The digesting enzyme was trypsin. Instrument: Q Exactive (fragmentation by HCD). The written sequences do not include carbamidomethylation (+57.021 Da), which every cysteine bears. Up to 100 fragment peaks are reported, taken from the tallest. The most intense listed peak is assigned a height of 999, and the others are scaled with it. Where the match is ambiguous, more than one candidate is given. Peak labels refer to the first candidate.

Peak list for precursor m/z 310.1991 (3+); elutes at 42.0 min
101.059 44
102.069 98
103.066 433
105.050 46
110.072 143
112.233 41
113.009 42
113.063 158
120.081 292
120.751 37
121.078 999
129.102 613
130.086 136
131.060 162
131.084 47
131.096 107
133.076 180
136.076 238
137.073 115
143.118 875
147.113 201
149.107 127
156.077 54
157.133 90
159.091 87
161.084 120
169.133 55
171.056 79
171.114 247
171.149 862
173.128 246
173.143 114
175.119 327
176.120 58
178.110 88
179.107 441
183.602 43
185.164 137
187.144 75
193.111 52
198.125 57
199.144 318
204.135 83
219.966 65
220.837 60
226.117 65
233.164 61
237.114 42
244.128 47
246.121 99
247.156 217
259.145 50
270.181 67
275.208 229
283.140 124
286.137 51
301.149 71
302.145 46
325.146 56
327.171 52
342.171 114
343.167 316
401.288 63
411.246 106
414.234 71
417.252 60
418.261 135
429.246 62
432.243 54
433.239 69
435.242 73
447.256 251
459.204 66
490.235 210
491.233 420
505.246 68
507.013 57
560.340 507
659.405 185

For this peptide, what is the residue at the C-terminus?
The residue is lysine (K).

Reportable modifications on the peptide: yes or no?
No, none to report.

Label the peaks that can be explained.
147.113	y1+ +K
275.208	y2+ +K
447.256	y4+ +GD
560.340	y5+ +I
659.405	y6+ +V
171.114	b2+ +AV
270.181	b3+ +V
129.102	y1-H2O+
130.086	y1-NH3+
429.246	y4-H2O+
143.118	a2+
286.137	int(IGD)
301.149	int(GDK)
414.234	int(IGDK)

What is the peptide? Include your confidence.
AVVVIGDKK, probability 0.99